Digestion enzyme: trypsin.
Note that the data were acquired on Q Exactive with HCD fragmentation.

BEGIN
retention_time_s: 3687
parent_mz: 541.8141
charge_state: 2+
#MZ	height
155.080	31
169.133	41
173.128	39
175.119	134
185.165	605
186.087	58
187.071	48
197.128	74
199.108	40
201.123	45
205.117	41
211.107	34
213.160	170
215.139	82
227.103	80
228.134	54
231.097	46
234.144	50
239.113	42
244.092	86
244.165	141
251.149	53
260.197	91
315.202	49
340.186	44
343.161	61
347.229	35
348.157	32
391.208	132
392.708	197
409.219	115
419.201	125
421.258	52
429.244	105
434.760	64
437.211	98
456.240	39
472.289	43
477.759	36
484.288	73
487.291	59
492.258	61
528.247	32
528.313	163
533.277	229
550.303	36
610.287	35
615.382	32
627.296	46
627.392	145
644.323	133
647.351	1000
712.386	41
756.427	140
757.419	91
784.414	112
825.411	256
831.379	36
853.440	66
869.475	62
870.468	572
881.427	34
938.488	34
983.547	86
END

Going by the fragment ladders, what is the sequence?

The precursor's neutral mass is 1081.614 Da, given m/z 541.8141 and charge 2+.

y ions: C-terminus first, starting mass water plus a proton (19.018):
y2 244.165: +225.147 = a gap that may be K + P (this step gives no order)
y3 315.202: +71.037 = A
y4 429.244: +114.042 = N
y5 528.313: +99.069 = V
y7 756.427: +228.114 = a gap that may be D + L/I, or E + V (this step gives no order)
y8 870.468: +114.041 = N
y9 983.547: +113.079 = L/I
Whole peptide (MH+) minus the last y ion: 99.07 = V

b fragments, read from the N-terminus, starting with one proton (1.007):
b2 213.160: +212.153 = a gap that may be L/I + V (this step gives no order)
b4 456.240: +243.080 = a gap that may be D + Q, or E + N (this step gives no order)

Joining the ladders at b 456.240 and y 756.427: 129.04 = E
Joining the ladders at b 456.240 and y 528.313: 99.08 = V

What the steps support is VLNEVVNA<gap 225.147>; they leave the rest open. Any L could be I.

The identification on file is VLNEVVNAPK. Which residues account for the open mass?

PK accounts for the 225.147 gap (calc. 225.148).
Calculated mass 1081.613 Da; observed 1081.614 Da.

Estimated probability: 99%
Matched peaks:
185.165  a2
213.160  b2
244.165  y2
315.202  y3
343.161  internal-NEV
429.244  y4
456.240  b4
528.313  y5
756.427  y7
853.440  y8-NH3
870.468  y8
983.547  y9
Likely interfering peptide: EGLHPEFVR (2+, m/z 542.28): y1 175.119, b2 187.071, y3 421.258, b4 437.211, y5 647.351, y6 784.414